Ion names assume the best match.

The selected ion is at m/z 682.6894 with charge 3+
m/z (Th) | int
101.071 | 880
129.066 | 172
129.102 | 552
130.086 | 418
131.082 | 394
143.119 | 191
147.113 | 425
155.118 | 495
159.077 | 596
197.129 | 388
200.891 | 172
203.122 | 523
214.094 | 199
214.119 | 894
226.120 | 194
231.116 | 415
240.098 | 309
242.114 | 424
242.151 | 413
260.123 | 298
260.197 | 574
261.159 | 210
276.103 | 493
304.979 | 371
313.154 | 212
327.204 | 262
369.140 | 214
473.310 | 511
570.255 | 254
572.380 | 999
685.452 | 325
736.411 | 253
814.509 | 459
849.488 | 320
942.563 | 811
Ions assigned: y1 +K (147.113); y2 +L (260.197); y4 +NV (473.310); y5 +V (572.380); y6 +I (685.452); y7 +E (814.509); y8 +Q (942.563); b2 +TG (159.077); b3 +T (260.123); y1-H2O (129.102); y1-NH3 (130.086); b3-H2O (242.114); b4-H2O (313.154); b6-H2O (570.255); a2 (131.082); internal VN (214.119); internal QI (242.151); internal QM(+15.99) (276.103); internal IVN (327.204); Imm-Q (101.071)
Top hit: TGTAEQM(+15.99)QIQQEIVNVLK - 0.99
PTMs: oxidation on M7
Theoretical neutral mass: 2045.0463 Da
Precursor error: +0.0 ppm
Intensity explained: 70%
Protein's organism: Bacillus subtilis
Order not fixed by the main ion series: T1-G2, A4-Q10, N15-V16

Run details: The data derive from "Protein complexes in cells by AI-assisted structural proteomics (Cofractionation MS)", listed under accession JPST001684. The sample was sourced from Bacillus subtilis subsp. subtilis str. 168. The sample: strain: 168. Protein digestion was performed with trypsin. MS used: Q Exactive.